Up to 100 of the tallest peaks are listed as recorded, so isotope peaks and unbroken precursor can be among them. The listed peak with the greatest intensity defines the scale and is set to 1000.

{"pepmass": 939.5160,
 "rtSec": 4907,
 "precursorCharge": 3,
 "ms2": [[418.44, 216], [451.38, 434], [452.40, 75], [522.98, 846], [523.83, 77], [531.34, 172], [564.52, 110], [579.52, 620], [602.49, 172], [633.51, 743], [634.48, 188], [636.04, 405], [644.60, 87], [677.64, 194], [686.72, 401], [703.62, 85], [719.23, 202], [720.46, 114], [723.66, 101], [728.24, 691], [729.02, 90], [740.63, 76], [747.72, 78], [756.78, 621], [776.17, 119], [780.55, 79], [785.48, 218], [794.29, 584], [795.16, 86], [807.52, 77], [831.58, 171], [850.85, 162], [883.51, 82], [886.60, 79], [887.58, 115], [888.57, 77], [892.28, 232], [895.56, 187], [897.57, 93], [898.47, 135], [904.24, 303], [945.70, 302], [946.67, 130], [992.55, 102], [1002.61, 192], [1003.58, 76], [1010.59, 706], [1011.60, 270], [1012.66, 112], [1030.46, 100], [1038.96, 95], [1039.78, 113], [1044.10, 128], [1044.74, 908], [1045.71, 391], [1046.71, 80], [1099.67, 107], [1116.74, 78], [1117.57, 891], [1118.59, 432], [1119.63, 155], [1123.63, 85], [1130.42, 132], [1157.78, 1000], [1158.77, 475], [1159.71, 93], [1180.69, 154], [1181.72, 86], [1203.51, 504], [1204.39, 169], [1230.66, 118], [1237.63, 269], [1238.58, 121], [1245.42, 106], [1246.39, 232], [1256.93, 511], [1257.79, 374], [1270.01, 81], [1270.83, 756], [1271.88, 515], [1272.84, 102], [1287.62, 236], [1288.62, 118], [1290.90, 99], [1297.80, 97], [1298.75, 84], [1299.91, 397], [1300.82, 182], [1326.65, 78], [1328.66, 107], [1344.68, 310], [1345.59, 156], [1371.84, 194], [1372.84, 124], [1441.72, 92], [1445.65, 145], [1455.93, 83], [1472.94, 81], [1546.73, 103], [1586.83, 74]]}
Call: [+304.2054]-ILATGANVILTTGGIDDM[+31.9898]C[+57.0215]LK[+304.2054] (fairly high)
Molecular formula: C107[13C]14H210N30[15N]2O39S2; Calculated monoisotopic mass: 2815.5285 Da; Precursor error: -0.8 ppm; Bond coverage: 18 of 20; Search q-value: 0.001
Matched peaks: [(1157.78, "b9+"), (1044.74, "b8+"), (1117.57, "y6+"), (1270.83, "b10+"), (728.24, "b12-H2O++"), (756.78, "b13-H2O++"), (794.29, "b14++"), (1271.88, "b10+ isotope"), (1158.77, "b9+ isotope"), (451.38, "y1+"), (1118.59, "y6+ isotope"), (636.04, "b10++"), (686.72, "b11++"), (1045.71, "b8+ isotope"), (1344.68, "y9+"), (945.70, "b7+"), (1287.62, "y8+"), (418.44, "b1+"), (1371.84, "b11+"), (677.64, "b11-H2O++"), (1002.61, "y5+"), (531.34, "b2+"), (602.49, "b3+"), (831.58, "b6+"), (850.85, "b15++"), (1345.59, "y9+ isotope"), (1445.65, "y10+"), (946.67, "b7+ isotope"), (1372.84, "b11+ isotope"), (1230.66, "y7+"), (1288.62, "y8+ isotope"), (887.58, "y4+"), (564.52, "y2+"), (1546.73, "y11+"), (723.66, "y10++"), (644.60, "y8++"), (703.62, "b4+"), (1472.94, "b12+"), (1326.65, "y9-H2O+"), (888.57, "y4+ isotope"), (1003.58, "y5+ isotope"), (452.40, "y1+ isotope")]

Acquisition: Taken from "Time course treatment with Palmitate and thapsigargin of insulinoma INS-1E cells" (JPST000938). Taxonomy: Rattus rattus. Experimental condition: material: INS-1E insulinoma cells; strain: INS-1E. Cleaved with trypsin. Mass spectrometer LTQ Orbitrap Velos, fragmentation CID. Fragment m/z values are accurate only to about 0.5.